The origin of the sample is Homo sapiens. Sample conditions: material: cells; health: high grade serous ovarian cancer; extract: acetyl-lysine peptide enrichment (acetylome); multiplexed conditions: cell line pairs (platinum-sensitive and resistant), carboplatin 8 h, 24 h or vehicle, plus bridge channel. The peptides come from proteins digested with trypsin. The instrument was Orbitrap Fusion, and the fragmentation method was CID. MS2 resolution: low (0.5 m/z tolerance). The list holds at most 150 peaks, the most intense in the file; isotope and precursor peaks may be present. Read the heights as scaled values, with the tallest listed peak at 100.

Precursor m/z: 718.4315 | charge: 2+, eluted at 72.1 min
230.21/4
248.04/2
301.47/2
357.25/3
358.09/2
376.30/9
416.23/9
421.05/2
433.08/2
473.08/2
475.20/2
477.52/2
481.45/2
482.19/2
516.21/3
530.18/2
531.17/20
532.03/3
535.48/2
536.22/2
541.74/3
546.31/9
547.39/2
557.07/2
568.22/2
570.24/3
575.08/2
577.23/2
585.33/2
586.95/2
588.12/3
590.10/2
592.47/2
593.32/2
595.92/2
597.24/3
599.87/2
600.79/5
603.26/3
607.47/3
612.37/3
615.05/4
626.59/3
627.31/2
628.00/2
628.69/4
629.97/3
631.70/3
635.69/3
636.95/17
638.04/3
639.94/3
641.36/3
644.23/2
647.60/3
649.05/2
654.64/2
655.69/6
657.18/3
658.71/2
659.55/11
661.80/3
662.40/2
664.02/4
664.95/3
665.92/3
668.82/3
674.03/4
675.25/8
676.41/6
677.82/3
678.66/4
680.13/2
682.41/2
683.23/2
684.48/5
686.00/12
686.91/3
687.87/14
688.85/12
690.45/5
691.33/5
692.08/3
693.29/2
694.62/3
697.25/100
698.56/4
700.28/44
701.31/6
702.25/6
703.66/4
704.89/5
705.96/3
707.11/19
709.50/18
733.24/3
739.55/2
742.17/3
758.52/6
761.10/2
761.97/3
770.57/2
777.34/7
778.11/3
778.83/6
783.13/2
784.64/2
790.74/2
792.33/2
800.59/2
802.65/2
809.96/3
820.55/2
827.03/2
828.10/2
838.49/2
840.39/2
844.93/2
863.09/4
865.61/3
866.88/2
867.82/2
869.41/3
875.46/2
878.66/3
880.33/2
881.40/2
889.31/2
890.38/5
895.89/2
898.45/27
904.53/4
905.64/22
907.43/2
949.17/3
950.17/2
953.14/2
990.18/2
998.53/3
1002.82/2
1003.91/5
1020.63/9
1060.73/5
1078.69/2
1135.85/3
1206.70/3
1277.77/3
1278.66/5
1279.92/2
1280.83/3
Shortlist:
1. [+229.1629]-ADDFVLK[+42.0106]K[+229.1629] (prob. 99%)
Mods: a TMT 6/10/11-plex tag on the N-terminus, acetylation on K7 and a TMT 6/10/11-plex tag on K8 | Chemical formula: C61[13C]8H112N12[15N]2O18 | Intensity explained: 18% | Cleavages seen: 6 of 7 | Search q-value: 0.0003 | Source protein: Lysine-specific demethylase 9 (RSBN1, Q5VWQ0) | Observed mass: 1434.848 Da
Assigned peaks:
376.30	y1
416.23	b2
531.17	b3
532.03	b3 isotope
546.31	y2
547.39	y2 isotope
659.55	y3
709.50	parent-H2O++
758.52	y4
777.34	b5
890.38	b6
905.64	y5
1020.63	y6